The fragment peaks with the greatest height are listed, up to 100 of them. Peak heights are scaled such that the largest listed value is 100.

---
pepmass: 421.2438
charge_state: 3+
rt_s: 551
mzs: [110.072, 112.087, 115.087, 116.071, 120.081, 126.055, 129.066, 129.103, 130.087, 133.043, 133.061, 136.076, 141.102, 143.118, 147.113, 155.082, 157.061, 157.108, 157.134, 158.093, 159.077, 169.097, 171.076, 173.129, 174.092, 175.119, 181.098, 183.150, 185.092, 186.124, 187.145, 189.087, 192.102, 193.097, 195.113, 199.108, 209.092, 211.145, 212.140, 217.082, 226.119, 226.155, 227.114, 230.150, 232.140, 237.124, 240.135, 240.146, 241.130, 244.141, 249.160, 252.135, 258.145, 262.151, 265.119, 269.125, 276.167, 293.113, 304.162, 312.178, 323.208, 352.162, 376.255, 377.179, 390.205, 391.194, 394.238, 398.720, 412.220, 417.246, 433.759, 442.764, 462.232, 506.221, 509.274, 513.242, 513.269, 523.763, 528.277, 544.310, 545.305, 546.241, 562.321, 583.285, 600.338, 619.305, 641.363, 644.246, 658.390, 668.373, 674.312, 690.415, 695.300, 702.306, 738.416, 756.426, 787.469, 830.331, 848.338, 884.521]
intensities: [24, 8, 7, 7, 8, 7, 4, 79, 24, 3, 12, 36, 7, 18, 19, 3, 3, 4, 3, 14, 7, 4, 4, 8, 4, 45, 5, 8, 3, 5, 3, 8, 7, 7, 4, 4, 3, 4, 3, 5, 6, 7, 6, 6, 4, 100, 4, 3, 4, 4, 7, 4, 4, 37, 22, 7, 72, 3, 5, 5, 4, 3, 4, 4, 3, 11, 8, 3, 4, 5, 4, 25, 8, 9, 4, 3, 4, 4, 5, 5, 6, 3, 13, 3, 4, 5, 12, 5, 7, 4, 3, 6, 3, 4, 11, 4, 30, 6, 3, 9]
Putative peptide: TYIPPKGETKK (high, 99%)
PTMs: none
Calculated monoisotopic mass: 1260.7078 Da
Share of listed intensity explained: 41%
Taxon: Mus musculus
Neutral mass: 1260.710 Da
Peak identities: [(237.12, "a2"), (129.10, "y1-H2O"), (136.08, "imm Y"), (787.47, "y7"), (442.76, "y8^2"), (130.09, "y1-NH3"), (265.12, "b2"), (147.11, "y1"), (562.32, "y5"), (641.36, "internal PKGETK"), (884.52, "y8"), (394.24, "y7^2"), (690.42, "y6"), (544.31, "y5-H2O"), (323.21, "internal PPK"), (412.22, "internal PKGE"), (513.27, "internal PKGET"), (509.27, "internal PPKGE"), (376.26, "y3"), (433.76, "y8-H2O^2")]

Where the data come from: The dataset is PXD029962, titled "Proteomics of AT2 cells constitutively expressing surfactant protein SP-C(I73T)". This sample is of Mus musculus origin. Digestion was done with trypsin. Which instrument and fragmentation? Q Exactive HF and HCD.